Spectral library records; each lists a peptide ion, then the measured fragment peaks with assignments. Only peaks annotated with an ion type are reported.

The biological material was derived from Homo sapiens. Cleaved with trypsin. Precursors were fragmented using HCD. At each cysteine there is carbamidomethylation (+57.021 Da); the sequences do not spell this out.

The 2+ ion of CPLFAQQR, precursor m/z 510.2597
120.08	10	imm(F)
133.04	15	a1
175.12	10	y1
183.15	12	int PL-CO
211.14	9	int PL
230.10	10	a2
240.08	5	b2-H2O
258.09	12	b2
303.18	5	y2
358.21	3	int PLF
371.18	50	b3
430.24	28	y7(2+)
431.24	14	y3
485.25	3	y4-NH3
490.25	4	a4
501.25	40	precursor-H2O(2+)
502.27	59	y4
518.24	6	b4
632.32	3	y5-NH3
649.34	100	y5
762.43	59	y6
859.48	19	y7
P(correct): 99%

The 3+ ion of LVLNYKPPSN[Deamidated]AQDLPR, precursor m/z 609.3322
136.08	7	imm(Y)
185.16	74	a2
213.16	39	b2
228.13	28	int LN
250.12	9	int NY-CO
272.17	5	y2
278.11	7	int NY
292.17	22	int YK
305.67	2	y5-H2O(2+)
326.24	3	b3
327.20	3	int VLN
385.26	19	y3
391.20	14	int LNY
397.17	7	int PPSN[Deamidated]
406.21	3	int NYK
499.75	2	y9(2+)
500.29	5	y4
548.27	49	y10(2+)
612.32	14	y11(2+)
628.34	8	y5
693.85	7	y12(2+)
699.38	29	y6
742.36	3	y13-NH3(2+)
750.87	13	y13(2+)
807.42	29	y14(2+)
814.40	6	y7
856.95	3	y15(2+)
901.43	5	y8
998.49	11	y9
1077.53	8	y10-H2O
1095.54	100	y10
P(correct): 99%